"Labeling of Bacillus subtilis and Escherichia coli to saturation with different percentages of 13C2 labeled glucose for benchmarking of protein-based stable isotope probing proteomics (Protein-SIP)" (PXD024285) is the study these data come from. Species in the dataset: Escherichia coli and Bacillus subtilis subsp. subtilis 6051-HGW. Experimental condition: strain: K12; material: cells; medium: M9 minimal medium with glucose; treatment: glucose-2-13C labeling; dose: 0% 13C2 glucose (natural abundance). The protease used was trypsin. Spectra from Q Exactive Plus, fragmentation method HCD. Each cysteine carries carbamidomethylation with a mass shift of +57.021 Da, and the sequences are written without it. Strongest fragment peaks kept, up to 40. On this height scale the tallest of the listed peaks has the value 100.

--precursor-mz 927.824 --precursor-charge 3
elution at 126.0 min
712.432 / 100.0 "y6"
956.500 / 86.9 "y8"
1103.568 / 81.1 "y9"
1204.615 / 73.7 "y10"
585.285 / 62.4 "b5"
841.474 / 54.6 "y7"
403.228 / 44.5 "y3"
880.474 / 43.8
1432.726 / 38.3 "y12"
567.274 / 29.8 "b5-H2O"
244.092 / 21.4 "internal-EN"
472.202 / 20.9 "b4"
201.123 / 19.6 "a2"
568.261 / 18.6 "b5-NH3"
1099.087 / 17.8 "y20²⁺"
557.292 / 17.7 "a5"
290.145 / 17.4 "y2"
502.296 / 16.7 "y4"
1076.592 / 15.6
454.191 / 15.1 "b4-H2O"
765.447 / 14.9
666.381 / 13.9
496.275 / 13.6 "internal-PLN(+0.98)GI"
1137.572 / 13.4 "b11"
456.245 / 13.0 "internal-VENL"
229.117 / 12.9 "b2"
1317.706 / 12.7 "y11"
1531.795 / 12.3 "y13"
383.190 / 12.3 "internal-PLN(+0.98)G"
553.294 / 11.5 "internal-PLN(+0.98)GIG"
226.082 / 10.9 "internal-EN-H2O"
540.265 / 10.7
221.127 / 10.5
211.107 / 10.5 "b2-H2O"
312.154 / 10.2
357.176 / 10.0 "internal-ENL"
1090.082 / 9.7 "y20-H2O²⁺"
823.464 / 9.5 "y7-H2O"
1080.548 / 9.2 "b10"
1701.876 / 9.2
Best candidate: EVENLPLN(+0.98)GIGLVDLTFDEPLVLDR - probable
Modifications: deamidation on N8; Chemical formula: C125H201N29O42; Matched intensity: 87%; Bond coverage: 16 of 24; Measured neutral mass: 2780.450 Da